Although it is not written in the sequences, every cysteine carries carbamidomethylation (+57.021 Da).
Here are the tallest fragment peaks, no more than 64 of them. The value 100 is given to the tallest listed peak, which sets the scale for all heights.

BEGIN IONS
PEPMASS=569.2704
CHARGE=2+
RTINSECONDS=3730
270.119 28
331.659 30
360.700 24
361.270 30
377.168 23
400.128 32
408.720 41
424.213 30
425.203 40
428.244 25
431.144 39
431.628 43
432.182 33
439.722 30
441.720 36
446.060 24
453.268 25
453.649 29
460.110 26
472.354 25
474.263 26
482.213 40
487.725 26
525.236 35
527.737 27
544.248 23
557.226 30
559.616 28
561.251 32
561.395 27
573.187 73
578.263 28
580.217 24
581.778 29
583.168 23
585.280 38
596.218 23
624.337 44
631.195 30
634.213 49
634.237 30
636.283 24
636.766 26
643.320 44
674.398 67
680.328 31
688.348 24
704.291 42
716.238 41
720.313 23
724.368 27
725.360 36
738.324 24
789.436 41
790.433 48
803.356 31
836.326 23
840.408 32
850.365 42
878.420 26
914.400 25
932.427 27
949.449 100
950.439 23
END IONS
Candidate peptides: {"STCDDSILVK": "low, 60%", "STCDDSIIVK": "very low, 15%"}
Labelled peaks for the first candidate: 949.45 (y8+), 674.40 (y6+), 789.44 (y7+), 932.43 (y8-NH3+), 472.35 (y4+)

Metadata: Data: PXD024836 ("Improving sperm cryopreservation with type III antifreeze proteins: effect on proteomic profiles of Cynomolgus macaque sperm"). Experimental condition: organism: Macaca fascicularis; material: sperm. Digestion of the proteins employed trypsin. Instrument = timsTOF Pro.